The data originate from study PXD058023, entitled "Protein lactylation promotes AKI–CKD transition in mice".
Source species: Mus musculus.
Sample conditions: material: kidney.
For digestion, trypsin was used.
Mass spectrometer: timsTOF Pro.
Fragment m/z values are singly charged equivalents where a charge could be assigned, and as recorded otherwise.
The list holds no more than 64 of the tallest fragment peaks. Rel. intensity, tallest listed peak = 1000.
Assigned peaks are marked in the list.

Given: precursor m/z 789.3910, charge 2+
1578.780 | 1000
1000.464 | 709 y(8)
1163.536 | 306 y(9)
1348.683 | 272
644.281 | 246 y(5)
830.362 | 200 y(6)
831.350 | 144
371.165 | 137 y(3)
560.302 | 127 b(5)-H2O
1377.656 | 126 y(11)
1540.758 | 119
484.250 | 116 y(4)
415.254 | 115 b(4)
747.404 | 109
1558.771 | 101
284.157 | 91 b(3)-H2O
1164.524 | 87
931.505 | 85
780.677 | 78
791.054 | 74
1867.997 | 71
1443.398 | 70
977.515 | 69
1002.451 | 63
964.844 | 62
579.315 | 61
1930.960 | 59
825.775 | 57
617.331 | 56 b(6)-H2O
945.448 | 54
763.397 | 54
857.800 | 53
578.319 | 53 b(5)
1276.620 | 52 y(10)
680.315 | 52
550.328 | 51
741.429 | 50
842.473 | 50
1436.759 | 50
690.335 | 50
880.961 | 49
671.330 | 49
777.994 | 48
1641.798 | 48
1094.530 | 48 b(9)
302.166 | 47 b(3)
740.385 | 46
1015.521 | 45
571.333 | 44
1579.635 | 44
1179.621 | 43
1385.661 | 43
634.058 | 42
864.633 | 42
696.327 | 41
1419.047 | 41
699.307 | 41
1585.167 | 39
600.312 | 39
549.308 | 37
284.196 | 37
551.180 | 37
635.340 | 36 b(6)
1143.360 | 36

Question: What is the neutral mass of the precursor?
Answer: 1576.767 Da [(m/z − 1.00728) × 2].

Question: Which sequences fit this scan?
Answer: LSTLYGLWC(+57.02)LSQH (99%)

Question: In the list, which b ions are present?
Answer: b3, b4, b5, b6 and b9.

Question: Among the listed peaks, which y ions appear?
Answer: y3, y4, y5, y6, y8, y9, y10 and y11.

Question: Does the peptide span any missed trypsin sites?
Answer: It has none.

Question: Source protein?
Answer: Peroxisomal acyl-coenzyme A oxidase 3 (Acox3, Q9EPL9), residues 591 to 603.